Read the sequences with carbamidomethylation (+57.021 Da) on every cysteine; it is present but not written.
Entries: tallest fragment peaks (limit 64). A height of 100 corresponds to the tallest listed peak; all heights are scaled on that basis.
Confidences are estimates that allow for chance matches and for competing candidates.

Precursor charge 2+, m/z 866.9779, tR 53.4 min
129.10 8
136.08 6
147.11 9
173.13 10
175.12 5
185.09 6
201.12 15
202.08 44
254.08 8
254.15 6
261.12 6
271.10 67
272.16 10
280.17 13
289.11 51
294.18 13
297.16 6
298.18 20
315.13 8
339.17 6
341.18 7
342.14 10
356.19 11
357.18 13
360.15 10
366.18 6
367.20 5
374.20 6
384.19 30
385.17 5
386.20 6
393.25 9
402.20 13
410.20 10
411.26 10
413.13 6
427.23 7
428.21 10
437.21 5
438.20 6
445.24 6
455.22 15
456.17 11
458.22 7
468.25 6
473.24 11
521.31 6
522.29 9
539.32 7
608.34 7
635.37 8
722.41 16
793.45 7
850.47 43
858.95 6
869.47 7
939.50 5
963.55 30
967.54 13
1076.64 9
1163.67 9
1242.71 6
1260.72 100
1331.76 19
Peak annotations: {"1260.72": "y12", "271.10": "b3-H2O", "289.11": "b3", "202.08": "b2", "850.47": "y8", "963.55": "y9", "384.19": "b4-H2O", "298.18": "internal-PSI", "1331.76": "y13", "722.41": "y6", "201.12": "internal-SL", "455.22": "b5-H2O", "402.20": "b4", "280.17": "internal-PSI-H2O", "294.18": "y2", "473.24": "b5", "173.13": "internal-SL-CO", "411.26": "internal-PSII", "272.16": "internal-SLA", "522.29": "y4", "1076.64": "y10", "1163.67": "y11", "147.11": "y1", "393.25": "y3", "129.10": "y1-H2O", "635.37": "y5", "793.45": "y7", "539.32": "internal-PSIIGA", "254.15": "internal-SLA-H2O", "374.20": "a4", "185.09": "internal-PS", "261.12": "a3", "386.20": "internal-NSLA", "1242.71": "y12-H2O", "445.24": "a5", "385.17": "b4-NH3"}
Top hit: SNSLAPSIIGASLEVFK
Probability correct: 99%
Monoisotopic mass: 1731.9407 Da
Mass error: +0.3 ppm
From protein: 2-amino-3-ketobutyrate coenzyme A ligase (kbl, A0A2G9II59)
Protein's organism: Prevotella intermedia
Termini: one end was not made by the enzyme
Residues whose order the peaks leave open: S1-N2

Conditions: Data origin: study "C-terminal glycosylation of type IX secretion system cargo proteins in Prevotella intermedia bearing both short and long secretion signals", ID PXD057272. The sample originates from Prevotella intermedia ATCC 25611 = DSM 20706. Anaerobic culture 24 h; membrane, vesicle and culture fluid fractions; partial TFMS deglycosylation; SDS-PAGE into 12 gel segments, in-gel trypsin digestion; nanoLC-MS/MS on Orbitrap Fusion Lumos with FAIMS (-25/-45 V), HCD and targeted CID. Conditions of this sample: strain: ATCC 25611; medium: brain-heart infusion and tryptic soy broth with hemin, vitamin K and cysteine; time: 24 h growth. Cleavage enzyme: trypsin. Instrument = Orbitrap Fusion Lumos.